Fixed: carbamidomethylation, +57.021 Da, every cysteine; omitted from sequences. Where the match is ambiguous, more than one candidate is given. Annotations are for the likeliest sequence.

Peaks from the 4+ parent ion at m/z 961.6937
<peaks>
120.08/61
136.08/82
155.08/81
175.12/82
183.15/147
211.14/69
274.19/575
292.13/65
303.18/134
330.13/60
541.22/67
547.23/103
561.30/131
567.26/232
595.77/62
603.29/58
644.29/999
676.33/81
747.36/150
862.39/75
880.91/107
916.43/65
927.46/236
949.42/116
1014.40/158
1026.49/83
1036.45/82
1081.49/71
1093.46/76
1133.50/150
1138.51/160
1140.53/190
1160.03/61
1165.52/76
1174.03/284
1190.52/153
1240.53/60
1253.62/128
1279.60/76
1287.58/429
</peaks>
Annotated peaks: 175.12: y1 +R, 274.19: y2 +V, 561.30: y5 +ATD, 676.33: y6 +D, 747.36: y7 +A, 862.39: y8 +D, 949.42: y9 +S, 1036.45: y10 +S, 1133.50: y11 +P, 567.26: y11++, 1190.52: y12 +G, 595.77: y12++, 1287.58: y13 +P, 644.29: y13++, 330.13: b3 +VDD, 1081.49: b20++, 1138.51: b22++ +GG, 1174.03: b23++ +A, 155.08: internal-PG, 183.15: internal-PL-CO, 211.14: internal-PL, 541.22: internal-PGPSSD, 120.08: Imm-F
Rank 1: VDDADAPWK(ac)VHAHGAFESADGGAPLPGPSSDADATDVR
Conf.: highly likely, 90%
Modified residues: acetylation on K9
Chemical formula: C165H243N47O60
Calculated monoisotopic mass: 3842.7408 Da
Share of listed intensity explained: 71%
Bond coverage: 15 of 37
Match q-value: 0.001
Taxon: Streptomyces coelicolor
Stretches of unproven order: V1-D3, A4-D20, P24-L25, A34-D36

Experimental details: organism=Streptomyces coelicolor. Experimental condition: strain: M145; material: mycelium cells; medium: TSB with 50 mM glucose; time: log phase, 2 days. Peptides were produced with trypsin as the protease. Measured on Q Exactive HF-X (HCD).